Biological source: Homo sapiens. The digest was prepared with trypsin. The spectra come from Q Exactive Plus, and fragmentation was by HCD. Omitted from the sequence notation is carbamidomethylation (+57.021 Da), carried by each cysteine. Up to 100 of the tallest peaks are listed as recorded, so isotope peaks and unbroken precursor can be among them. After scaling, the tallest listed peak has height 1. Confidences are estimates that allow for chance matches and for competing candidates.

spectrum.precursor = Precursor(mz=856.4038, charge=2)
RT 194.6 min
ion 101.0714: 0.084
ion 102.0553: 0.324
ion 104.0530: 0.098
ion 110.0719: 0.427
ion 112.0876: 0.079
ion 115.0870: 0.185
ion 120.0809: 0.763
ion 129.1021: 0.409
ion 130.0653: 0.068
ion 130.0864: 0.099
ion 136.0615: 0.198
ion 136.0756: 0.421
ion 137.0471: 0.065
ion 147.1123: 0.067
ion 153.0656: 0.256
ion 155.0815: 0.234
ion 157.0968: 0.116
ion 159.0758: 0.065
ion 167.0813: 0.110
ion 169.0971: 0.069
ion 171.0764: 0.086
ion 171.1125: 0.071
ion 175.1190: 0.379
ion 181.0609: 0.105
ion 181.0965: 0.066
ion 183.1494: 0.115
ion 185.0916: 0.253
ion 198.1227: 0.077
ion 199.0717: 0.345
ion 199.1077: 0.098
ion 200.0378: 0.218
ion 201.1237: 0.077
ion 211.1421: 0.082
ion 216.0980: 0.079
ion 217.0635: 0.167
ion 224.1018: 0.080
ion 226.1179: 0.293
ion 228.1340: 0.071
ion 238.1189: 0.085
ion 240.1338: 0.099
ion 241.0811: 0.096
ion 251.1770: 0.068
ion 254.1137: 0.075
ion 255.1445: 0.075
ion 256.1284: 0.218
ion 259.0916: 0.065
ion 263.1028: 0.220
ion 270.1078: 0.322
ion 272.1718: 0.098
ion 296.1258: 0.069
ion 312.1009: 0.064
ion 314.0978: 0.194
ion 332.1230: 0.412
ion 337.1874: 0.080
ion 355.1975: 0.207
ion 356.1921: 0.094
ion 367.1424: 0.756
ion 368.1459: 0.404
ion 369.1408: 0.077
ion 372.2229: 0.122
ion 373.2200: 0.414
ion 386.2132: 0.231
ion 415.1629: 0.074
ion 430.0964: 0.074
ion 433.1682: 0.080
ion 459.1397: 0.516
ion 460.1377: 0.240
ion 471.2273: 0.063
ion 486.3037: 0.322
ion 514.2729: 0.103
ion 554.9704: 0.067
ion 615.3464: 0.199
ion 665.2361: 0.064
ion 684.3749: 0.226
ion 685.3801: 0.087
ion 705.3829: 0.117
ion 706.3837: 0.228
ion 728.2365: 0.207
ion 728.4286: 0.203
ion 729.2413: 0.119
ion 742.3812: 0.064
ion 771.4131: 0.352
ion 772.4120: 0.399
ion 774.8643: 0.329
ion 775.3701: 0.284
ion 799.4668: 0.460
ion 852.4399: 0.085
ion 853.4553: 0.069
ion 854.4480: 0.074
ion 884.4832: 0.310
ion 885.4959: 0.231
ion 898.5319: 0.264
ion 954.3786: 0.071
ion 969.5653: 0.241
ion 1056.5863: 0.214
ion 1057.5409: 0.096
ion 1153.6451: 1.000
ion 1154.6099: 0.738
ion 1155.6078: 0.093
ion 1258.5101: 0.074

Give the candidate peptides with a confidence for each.
FDS[Phospho]EPSAVALELPTR
ID confidence: confident

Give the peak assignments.
102.0553: Imm-E, 112.0876: Imm-R-NH3, 120.0809: Imm-F, 175.1190: y(1), 238.1189: internal PSA-H2O, 256.1284: internal PSA, 263.1028: b(2), 332.1230: b(3)-H3PO4, 355.1975: internal PSAV, 356.1921: y(3)-NH3, 373.2200: y(3), 430.0964: b(3), 486.3037: y(4), 615.3464: y(5), 728.4286: y(6), 799.4668: y(7), 898.5319: y(8), 969.5653: y(9), 1056.5863: y(10), 1153.6451: y(11)